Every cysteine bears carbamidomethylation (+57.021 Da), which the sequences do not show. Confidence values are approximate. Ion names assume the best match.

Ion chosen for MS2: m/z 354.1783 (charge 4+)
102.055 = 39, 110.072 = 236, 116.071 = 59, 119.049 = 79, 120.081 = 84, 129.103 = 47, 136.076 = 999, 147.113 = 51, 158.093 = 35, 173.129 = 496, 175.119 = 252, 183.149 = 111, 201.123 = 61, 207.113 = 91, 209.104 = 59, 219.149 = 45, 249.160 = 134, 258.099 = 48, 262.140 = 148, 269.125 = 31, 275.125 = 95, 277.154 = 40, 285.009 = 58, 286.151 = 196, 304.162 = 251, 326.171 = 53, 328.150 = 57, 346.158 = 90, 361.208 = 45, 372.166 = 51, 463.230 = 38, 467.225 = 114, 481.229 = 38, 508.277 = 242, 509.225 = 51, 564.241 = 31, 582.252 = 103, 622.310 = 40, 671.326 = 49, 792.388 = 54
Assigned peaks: 136.076 (immonium Y) | 175.119 (y1) | 304.162 (y2) | 110.072 (immonium H) | 286.151 (y2-18) | 249.160 (a2) | 467.225 (y3) | 582.252 (y4) | 275.125 (internal HH) | 209.104 (internal AH) | 792.388 (y6) | 326.171 (internal PID) | 372.166 (internal YAH) | 509.225 (internal YAHH) | 277.154 (b2) | 622.310 (b5) | 102.055 (immonium E) | 463.230 (internal HPID) | 158.093 (y1-17) | 564.241 (y4-18)
ID: LYAHHPIDYER
Chance of being right: 0.99
Lower-ranked matches: none
Mods: none | Molecular formula: C65H92N18O18 | Error: +0.3 ppm | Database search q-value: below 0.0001 | From protein: 3-methylcrotonoyl-coA carboxylase beta subunit, putative (LtaPh_1106200, A0A640KGP9) | Location: 134-144 | Species: Leishmania tarentolae | Precursor neutral mass: 1412.684 Da | Order not shown by the fragments: L1-Y2, A3-H5, P6-I7

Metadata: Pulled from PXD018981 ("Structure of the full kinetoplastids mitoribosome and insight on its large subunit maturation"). Organisms in this study: Leishmania tarentolae and Trypanosoma cruzi cruzi. Digestion was done with trypsin. Tandem mass spectra were obtained on Q Exactive by means of HCD fragmentation.